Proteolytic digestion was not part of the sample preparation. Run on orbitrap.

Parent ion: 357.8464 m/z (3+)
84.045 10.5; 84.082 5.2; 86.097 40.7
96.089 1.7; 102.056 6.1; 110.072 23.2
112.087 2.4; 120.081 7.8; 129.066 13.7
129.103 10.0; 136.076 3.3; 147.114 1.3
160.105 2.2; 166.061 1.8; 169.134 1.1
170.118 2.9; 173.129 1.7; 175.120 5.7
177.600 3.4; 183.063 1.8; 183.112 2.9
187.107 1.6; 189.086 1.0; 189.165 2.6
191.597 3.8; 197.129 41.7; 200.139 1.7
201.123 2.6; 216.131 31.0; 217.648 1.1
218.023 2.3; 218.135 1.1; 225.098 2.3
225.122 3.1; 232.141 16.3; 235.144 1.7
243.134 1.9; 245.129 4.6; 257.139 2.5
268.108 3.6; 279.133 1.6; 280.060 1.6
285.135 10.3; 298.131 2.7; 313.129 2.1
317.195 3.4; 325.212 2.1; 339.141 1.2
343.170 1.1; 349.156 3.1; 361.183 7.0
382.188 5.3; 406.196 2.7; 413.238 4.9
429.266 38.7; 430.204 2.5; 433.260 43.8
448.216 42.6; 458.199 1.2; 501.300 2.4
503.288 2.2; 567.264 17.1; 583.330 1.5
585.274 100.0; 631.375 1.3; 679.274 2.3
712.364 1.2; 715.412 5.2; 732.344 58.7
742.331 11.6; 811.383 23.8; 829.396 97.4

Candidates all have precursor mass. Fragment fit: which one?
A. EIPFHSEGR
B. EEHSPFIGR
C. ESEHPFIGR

The answer is EIPFHSEGR, option A. b and y ions with a match: 8 for A, 2 for B and 2 for C.

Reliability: 99%
Peak labels: y1 at 175.12, y2 at 232.14, y3 at 361.18, y4 at 448.22, y5 at 585.27, y6 at 732.34, y7 at 829.40, b2 at 243.13, y3-H2O at 343.17, y4-H2O at 430.20, y5-H2O at 567.26, y7-H2O at 811.38, y7-H2O 2+ at 406.20, b2-H2O at 225.12, a1 at 102.06, int HS at 225.10, int PF at 245.13, int FH-CO at 257.14, int FH at 285.14, int PFH at 382.19, E-H2O immonium at 84.05, L/I immonium at 86.10, H immonium at 110.07, R-NH3 immonium at 112.09, F immonium at 120.08